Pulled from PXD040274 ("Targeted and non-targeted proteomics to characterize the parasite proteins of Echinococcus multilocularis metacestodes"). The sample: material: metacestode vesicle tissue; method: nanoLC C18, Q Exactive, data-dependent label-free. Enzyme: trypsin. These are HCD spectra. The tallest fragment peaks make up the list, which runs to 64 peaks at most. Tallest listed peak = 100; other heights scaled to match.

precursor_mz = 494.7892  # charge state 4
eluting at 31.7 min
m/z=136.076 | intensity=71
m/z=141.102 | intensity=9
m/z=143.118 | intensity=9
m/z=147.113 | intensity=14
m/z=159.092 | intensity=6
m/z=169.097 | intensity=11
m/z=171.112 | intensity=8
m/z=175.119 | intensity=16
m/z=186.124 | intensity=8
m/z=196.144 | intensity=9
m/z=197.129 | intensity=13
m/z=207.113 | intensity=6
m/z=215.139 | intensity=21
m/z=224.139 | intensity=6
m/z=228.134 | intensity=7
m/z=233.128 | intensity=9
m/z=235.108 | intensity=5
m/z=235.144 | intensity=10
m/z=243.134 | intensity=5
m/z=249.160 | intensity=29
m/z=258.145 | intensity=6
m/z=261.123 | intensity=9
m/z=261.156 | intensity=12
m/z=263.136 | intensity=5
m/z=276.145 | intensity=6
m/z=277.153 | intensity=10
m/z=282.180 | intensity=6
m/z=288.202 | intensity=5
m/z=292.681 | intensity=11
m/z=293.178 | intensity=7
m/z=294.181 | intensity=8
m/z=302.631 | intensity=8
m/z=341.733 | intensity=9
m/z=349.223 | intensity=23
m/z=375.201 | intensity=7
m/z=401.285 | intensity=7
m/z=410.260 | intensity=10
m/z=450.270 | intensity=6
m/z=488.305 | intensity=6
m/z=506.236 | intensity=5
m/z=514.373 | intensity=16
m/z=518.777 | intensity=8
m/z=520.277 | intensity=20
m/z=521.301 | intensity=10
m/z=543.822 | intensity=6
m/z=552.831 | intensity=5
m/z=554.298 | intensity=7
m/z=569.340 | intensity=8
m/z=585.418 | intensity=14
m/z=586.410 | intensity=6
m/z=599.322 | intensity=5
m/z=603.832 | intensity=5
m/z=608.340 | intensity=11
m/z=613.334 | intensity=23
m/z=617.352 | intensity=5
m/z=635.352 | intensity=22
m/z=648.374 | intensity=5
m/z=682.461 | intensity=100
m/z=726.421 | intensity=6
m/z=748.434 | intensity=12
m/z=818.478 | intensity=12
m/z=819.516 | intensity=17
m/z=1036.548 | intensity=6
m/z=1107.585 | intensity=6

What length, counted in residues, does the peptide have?
17 residues long.

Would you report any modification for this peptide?
No modification to report.

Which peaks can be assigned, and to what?
175.119 -> y1 +R, 288.202 -> y2 +I, 401.285 -> y3 +I, 514.373 -> y4 +I, 585.418 -> y5 +A, 682.461 -> y6 +P, 341.733 -> y6^2, 819.516 -> y7 +H, 410.260 -> y7^2, 488.305 -> y9^2 +GV, 552.831 -> y10^2 +E, 617.352 -> y11^2 +E, 543.822 -> y10-H2O^2, 608.340 -> y11-H2O^2, 224.139 -> b2-H2O, 450.270 -> b4-NH3, 613.334 -> b5-NH3, 726.421 -> b6-NH3, 141.102 -> int. PA-CO, 169.097 -> int. PA, 215.139 -> int. LE-CO, 233.128 -> int. PY-CO, 243.134 -> int. LE, 261.123 -> int. PY, 282.180 -> int. PAI, 136.076 -> Y immonium

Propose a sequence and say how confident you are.
QIKPYLEEGVHPAIIIR
ID confidence: confident, 99%
Probably co-isolated: LYVASMGLKPEFK (3+, m/z 494.94): 147.113 -> y1, 277.153 -> b2, 294.181 -> y2, 520.277 -> y4, 648.374 -> y5, 818.478 -> y7, 1036.548 -> y9, 1107.585 -> y10